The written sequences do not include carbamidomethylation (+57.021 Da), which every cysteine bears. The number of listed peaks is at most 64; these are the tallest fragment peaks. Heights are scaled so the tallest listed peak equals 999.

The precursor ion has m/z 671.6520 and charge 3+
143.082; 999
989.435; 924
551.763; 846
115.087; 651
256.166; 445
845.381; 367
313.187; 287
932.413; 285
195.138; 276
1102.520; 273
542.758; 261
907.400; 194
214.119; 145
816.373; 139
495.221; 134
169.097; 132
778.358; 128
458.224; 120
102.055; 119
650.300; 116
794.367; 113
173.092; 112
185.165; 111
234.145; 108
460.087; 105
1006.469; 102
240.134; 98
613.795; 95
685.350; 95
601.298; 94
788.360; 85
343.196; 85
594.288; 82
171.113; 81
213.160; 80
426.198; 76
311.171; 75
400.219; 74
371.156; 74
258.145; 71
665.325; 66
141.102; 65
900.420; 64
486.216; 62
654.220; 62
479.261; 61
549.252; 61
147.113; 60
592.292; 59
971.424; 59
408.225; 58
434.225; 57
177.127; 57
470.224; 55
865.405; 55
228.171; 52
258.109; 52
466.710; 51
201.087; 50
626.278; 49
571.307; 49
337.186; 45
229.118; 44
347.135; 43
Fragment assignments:
147.113,y(1) +K
234.145,y(2) +S
434.225,y(4) +AE
549.252,y(5) +D
650.300,y(6) +T
778.358,y(7) +Q
907.400,y(8) +E
1006.469,y(9) +V
816.373,y(16)^2
900.420,y(18)^2 +PA
143.082,b(1) +(carb)-V
214.119,b(2) +A
311.171,b(3) +P
479.261,b(5) +AP
173.092,y(3)-18^2
989.435,y(9)-17
495.221,y(9)-17^2
115.087,a(1)
141.102,internal-AP-28
169.097,internal-AP
201.087,internal-AE
229.118,internal-EV
240.134,internal-APA
258.109,internal-EQ
337.186,internal-APAP
408.225,internal-PAPAA
426.198,internal-PAAAD
458.224,internal-VEQT
486.216,internal-EVEQ
102.055,immonium E
Sequence: (carb)-VAPAPAAADAEVEQTDAESK
Match confidence: confident, 99%
Modified residues: carbamylation on the N-terminus
Monoisotopic mass: 2011.9334 Da
Bonds covered: 13 of 19
Protein's organism: Homo sapiens
Neutral mass: 2011.934 Da

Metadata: Source species: Homo sapiens. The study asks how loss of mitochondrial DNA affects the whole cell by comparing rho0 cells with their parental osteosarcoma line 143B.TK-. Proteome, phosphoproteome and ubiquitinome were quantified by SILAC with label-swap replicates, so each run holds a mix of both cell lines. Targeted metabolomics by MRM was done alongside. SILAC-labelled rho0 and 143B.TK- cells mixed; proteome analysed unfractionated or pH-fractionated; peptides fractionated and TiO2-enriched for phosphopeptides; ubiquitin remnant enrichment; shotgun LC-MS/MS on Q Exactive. Sample conditions: material: cells; strain: 143B.TK- and its rho0 derivative (mixed); method: SILAC labelling, Q Exactive; silac mix: rho0 cells versus parental 143B.TK- cells. The enzyme used for digestion was trypsin. Method used for fragmentation: HCD.